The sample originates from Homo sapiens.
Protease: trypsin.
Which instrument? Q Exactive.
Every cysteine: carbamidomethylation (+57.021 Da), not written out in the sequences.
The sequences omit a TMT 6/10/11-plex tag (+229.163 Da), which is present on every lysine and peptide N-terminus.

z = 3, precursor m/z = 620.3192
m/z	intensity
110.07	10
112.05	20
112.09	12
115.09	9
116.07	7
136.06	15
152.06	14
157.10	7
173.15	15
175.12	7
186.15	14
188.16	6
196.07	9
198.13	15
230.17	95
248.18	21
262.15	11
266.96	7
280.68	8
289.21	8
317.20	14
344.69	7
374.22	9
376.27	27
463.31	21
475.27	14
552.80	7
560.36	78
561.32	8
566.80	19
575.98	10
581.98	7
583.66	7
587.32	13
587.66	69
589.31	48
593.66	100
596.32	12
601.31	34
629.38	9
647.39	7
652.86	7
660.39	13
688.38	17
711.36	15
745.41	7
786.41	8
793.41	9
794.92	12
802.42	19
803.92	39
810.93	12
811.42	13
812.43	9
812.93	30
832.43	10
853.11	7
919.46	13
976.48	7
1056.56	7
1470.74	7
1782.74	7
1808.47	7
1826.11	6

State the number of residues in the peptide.
Its length is 14 residues.

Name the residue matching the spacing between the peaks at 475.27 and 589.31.
A gap of 114.04 fits asparagine (N), residue mass 114.04.

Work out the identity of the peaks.
112.09 is immonium R-NH3 | 230.17 is cleaved tag | 280.68 is y3^2+ | 289.21 is a1 | 317.20 is b1 | 374.22 is b2 | 376.27 is y1 | 463.31 is y2 | 475.27 is b3 | 560.36 is y3 | 561.32 is a4 | 566.80 is b10^2+ | 587.66 is prec-H3PO4^3+ | 589.31 is b4 | 601.31 is b11-H3PO4^2+ | 629.38 is y4-H3PO4 | 660.39 is a5 | 688.38 is b5 | 745.41 is b6 | 832.43 is b7 | 919.46 is b8 | 976.48 is b9

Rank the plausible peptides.
SGTNVGSSGRS(ph)PSK
Conf.: 98%